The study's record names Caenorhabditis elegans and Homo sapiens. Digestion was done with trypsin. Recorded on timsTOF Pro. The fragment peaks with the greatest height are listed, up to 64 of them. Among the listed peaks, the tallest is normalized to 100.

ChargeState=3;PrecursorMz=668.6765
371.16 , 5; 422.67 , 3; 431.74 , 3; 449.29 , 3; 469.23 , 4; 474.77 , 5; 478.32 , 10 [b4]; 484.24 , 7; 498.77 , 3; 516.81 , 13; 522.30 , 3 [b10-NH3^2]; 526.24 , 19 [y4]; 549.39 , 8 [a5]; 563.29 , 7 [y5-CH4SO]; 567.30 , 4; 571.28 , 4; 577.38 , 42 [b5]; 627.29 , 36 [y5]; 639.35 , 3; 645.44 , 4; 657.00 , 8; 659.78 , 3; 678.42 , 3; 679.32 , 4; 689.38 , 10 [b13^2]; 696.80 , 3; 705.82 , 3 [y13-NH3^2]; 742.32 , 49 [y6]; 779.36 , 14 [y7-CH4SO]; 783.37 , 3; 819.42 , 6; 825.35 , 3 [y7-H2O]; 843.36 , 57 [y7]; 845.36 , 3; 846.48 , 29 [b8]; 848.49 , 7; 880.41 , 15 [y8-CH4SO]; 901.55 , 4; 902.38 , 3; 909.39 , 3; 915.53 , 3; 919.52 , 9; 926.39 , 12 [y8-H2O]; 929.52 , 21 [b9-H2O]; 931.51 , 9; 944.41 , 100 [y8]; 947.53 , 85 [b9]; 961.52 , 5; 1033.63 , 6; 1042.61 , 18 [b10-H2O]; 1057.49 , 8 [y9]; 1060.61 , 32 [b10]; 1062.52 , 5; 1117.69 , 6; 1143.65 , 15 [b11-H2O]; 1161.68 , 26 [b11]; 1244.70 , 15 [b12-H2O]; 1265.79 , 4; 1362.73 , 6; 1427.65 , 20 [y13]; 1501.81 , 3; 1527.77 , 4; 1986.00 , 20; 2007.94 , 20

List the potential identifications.
KHLVVPGDTITTDTGFM(ox)R
Match probability: 99%